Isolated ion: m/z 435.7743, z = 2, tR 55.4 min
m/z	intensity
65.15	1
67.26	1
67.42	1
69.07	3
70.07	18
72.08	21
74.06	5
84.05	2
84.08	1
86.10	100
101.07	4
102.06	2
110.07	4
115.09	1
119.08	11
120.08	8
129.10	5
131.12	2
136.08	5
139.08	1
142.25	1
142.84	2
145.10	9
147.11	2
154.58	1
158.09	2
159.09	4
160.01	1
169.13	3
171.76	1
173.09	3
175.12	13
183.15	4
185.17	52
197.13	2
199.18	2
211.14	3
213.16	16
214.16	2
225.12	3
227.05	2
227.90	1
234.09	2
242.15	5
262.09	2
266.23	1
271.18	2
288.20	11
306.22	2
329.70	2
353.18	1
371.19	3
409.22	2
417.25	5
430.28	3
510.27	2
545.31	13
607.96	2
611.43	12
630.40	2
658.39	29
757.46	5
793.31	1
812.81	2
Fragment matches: immonium L/I 86.10; a2 185.17; y5 658.39; immonium V 72.08; b2 213.16; y4 545.31; y1 175.12; y2 288.20; int(LQ) 242.15; y3 417.25; y6 757.46; immonium Q 101.07; int(LQE) 371.19; immonium E 102.06; y1-NH3 158.09; immonium E-H2O 84.05; int(LQ-CO) 214.16; y5++ 329.70; y2-NH3 271.18; int(LQE-H2O) 353.18
Candidate sequences:
- IVLQELR [very likely]
- LVLQELR [long shot]
Modifications: none
Molecular formula: C39H71N11O11
Calculated mass: 869.5335 Da
Precursor mass error: +0.7 ppm
Explained intensity: 66%
Observed mass: 869.534 Da

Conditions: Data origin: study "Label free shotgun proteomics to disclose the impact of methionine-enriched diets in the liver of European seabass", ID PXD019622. Species sampled: Dicentrarchus labrax. The sample: material: liver; time: 85 days of feeding. Protease: trypsin. The mass spectrometer used for acquisition was Q Exactive.